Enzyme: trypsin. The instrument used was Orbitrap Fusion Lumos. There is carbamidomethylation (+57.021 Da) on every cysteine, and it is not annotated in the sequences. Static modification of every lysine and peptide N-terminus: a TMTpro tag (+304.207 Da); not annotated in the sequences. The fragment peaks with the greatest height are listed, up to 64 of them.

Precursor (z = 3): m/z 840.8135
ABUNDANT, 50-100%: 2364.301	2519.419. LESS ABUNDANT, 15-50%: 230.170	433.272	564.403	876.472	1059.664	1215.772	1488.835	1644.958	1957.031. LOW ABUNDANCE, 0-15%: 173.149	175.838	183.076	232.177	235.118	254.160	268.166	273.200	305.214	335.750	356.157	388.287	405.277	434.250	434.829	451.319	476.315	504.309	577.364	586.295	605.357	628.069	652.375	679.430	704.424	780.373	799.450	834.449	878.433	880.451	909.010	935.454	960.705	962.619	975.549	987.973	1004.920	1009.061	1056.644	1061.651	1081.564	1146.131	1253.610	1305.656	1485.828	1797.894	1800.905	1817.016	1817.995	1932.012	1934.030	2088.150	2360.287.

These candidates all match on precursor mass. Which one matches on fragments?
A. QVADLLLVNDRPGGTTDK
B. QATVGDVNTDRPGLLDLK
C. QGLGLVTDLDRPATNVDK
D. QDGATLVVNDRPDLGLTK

Select B (QATVGDVNTDRPGLLDLK). Matched b and y ions stand at 3 for A, 19 for B, 3 for C and 3 for D.

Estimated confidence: 99%
Identified fragments:
433.272  b_1
1644.958  y_12
1215.772  y_8
1059.664  y_7
564.403  y_2
876.472  b_6
1957.031  b_16
305.214  whole tag
451.319  y_1
2088.150  y_17
504.309  b_2
605.357  b_3
1305.656  b_10
405.277  a_1
679.430  y_3
704.424  b_4
577.364  a_3
476.315  a_2
1009.061  y_16++
1817.016  y_14
268.166  PGL internal
909.010  y_14++
975.549  b_7
962.619  y_6
254.160  RP internal